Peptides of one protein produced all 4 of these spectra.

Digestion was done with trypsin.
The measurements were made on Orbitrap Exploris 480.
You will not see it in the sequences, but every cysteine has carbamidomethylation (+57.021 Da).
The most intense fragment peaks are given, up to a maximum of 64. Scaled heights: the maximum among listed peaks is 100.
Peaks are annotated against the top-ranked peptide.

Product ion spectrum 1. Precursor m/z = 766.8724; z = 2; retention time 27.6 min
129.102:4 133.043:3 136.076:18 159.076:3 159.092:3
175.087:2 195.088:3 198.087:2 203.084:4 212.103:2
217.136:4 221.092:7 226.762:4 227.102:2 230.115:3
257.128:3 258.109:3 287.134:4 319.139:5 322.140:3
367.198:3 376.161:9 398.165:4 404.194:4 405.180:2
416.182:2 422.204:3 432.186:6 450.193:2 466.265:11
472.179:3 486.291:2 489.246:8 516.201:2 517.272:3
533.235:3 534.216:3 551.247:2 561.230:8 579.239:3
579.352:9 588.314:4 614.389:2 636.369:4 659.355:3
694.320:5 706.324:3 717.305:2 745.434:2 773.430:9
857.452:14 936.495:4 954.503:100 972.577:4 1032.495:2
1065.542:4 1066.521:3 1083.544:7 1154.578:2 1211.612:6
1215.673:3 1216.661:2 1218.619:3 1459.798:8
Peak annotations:
mz,ion
319.139,y2 +HY
376.161,y3 +G
489.246,y4 +I
588.314,y5 +V
659.355,y6 +A
857.452,y8 +PT
954.503,y9 +P
1083.544,y10 +E
1154.578,y11 +A
1211.612,y12 +G
221.092,b2 +YG
322.140,b3 +T
450.193,b5 +GA
579.239,b6 +E
936.495,y9-H2O
1065.542,y10-H2O
203.084,b2-H2O
432.186,b5-H2O
561.230,b6-H2O
422.204,a5
551.247,a6
159.076,int(GT)
195.088,int(GH)
212.103,int(TGA-H2O)
227.102,int(EP)
230.115,int(TGA)
258.109,int(GAE)
287.134,int(GTGA)
367.198,int(PPTA)
466.265,int(PPTAV)
579.352,int(PPTAVI)
136.076,imm(Y)
Interpretation: YGTGAEPPTAVIGHY 99%

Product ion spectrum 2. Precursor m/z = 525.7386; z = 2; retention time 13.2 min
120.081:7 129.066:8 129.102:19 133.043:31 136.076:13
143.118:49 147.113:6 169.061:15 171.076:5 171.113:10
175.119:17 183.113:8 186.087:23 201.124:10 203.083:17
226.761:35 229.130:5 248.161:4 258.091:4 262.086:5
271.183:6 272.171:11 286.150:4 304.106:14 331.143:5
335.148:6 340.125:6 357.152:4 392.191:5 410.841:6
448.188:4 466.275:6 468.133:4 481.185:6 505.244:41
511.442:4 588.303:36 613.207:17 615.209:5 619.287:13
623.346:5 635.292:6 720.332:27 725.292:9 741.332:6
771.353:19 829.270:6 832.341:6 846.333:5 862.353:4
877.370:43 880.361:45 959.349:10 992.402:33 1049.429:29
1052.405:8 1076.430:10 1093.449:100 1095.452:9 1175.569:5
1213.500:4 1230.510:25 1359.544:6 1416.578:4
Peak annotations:
mz,ion
147.113,y1 +K
248.161,y2 +T
505.244,y4 +PC
619.287,y5 +N
720.332,y6 +T
880.361,y7 +C
171.113,b2 +GL
331.143,b3 +C
129.102,y1-H2O
862.353,y7-H2O
143.118,a2
133.043,imm(C(cam))
Interpretation: GLCTNPCTK 99%

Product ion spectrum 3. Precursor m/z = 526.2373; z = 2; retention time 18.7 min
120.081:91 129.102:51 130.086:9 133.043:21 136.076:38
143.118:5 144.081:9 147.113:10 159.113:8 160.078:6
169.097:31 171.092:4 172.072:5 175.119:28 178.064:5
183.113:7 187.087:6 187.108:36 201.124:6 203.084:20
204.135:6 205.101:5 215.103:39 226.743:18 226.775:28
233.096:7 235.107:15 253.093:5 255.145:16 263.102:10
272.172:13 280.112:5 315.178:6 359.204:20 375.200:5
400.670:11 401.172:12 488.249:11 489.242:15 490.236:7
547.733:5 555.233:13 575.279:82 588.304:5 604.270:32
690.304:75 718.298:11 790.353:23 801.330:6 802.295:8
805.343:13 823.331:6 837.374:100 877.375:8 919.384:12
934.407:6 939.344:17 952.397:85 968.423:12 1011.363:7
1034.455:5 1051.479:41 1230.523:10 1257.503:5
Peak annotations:
mz,ion
175.119,y1 +R
272.172,y2 +P
359.204,y3 +S
488.249,y4 +E
575.279,y5 +S
690.304,y6 +D
837.374,y7 +F
952.397,y8 +D
215.103,b2 +VD
255.145,y2-NH3
187.108,a2
235.107,int(DF-CO)
263.102,int(DF)
120.081,imm(F)
Interpretation: VDFDSESPR 99%

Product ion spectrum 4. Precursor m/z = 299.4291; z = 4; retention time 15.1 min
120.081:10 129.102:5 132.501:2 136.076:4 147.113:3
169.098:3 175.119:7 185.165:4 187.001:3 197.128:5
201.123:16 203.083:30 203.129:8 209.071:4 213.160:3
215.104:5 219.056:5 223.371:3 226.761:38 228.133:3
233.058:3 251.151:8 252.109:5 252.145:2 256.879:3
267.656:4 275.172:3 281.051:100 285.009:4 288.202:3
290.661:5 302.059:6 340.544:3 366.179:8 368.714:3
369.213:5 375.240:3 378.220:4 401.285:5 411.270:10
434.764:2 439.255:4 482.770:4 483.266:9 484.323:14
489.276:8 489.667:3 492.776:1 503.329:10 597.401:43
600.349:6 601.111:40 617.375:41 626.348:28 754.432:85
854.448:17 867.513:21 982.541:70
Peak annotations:
mz,ion
147.113,y1 +K
503.329,y4 +SLR
617.375,y5 +N
754.432,y6 +H
252.145,y6+++
867.513,y7 +L
982.541,y8 +D
213.160,b2 +IV
129.102,y1-H2O
600.349,y5-NH3
368.714,y6-H2O++
482.770,y8-H2O++
483.266,y8-NH3++
185.165,a2
366.179,int(DLH)
Interpretation: IVDLHNSLRK 99%

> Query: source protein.
BATXCRISP1 (A0A1L8D673, Bothrops atrox).

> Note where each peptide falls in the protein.
VDFDSESPR (21-29), IVDLHNSLRK (37-46), YGTGAEPPTAVIGHY (121-135), GLCTNPCTK (196-204).

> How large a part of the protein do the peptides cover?
The covered part amounts to 43 of 240 residues (18%).